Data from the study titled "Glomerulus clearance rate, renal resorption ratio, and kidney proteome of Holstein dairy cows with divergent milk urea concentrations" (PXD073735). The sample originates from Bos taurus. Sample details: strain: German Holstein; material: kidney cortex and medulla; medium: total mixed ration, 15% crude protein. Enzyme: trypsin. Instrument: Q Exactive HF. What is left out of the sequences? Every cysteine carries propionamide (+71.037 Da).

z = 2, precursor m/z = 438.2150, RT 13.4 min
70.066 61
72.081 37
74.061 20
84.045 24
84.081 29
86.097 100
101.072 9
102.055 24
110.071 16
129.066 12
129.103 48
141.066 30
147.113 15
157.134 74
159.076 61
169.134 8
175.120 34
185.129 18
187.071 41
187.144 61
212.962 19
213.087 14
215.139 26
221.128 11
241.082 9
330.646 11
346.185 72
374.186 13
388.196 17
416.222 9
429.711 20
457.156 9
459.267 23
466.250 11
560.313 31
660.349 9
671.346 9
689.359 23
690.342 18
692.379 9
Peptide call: GEETGNIR (prob. 98%)
Calculated monoisotopic mass: 874.4145 Da
Precursor mass error: +1.1 ppm
Bond coverage: 4 of 7
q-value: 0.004
Source protein: Phosphatidylinositol 3,4,5-trisphosphate 5-phosphatase 2 (INPPL1, E1BBJ7)
Position in protein: 866-873
Organism: Bos taurus
Measured neutral mass: 874.415 Da
Residues whose order the peaks leave open: G1-E2, G5-I7
Explained peaks:
| m/z | ion |
|---|---|
| 86.097 | imm. L/I |
| 159.076 | a(2)+ |
| 187.071 | b(2)+ |
| 175.120 | y(1)+ |
| 560.313 | y(5)+ |
| 102.055 | imm. E |
| 84.045 | imm. E-H2O |
| 689.359 | y(6)+ |
| 459.267 | y(4)+ |
| 74.061 | imm. T |
| 671.346 | y(6)-H2O+ |